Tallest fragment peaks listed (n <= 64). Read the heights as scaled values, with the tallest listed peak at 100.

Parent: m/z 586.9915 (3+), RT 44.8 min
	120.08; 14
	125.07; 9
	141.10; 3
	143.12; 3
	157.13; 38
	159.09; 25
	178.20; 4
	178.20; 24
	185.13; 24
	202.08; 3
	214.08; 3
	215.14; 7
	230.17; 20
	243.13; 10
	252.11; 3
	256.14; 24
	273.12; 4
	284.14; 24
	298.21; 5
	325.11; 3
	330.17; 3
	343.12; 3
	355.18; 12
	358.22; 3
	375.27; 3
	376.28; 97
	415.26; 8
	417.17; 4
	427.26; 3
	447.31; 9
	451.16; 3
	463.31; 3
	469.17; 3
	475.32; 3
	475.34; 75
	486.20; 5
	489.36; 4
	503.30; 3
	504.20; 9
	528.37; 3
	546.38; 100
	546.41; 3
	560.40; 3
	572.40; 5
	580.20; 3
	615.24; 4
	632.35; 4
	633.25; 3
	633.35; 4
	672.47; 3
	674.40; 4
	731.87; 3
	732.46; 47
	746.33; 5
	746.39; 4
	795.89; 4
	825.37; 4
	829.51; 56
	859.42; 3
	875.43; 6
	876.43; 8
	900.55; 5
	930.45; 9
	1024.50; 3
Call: AILESGSSNAPWAVK[TMT6plex], confident, 99%
Modified residues: a TMT 6/10/11-plex tag on K15
Elemental formula: C76[13C]4H128N19[15N]O24
Precursor error: +0.7 ppm
Explained intensity: 76%
Bond coverage: 9 of 14
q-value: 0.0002
Protein: Cholinesterase (Bche, Q03311)
Position in protein: 249-263
Taxon: Mus musculus
Neutral mass: 1757.953 Da
Residues whose order the peaks leave open: A1-I2, S5-N9
Annotation: 376.28 is y1 +K[TMT6plex], 475.34 is y2 +V, 546.38 is y3 +A, 732.46 is y4 +W, 829.51 is y5 +P, 415.26 is y5^2+, 900.55 is y6 +A, 185.13 is b2 +AI, 298.21 is b3 +L, 427.26 is b4 +E, 859.42 is b9, 930.45 is b10 +A, 528.37 is y3-H2O, 358.22 is y4-NH3^2+, 157.13 is a2, 202.08 is int SN, 215.14 is int LE-CO, 243.13 is int LE, 256.14 is int PW-CO, 273.12 is int SNA, 284.14 is int PW, 330.17 is int LES, 355.18 is int APW, 159.09 is imm. W, 230.17 is whole tag

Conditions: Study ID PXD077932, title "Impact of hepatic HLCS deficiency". Source organism: Mus musculus. Digestion enzyme: trypsin. MS2 spectra: HCD, acquired on Orbitrap Fusion Lumos.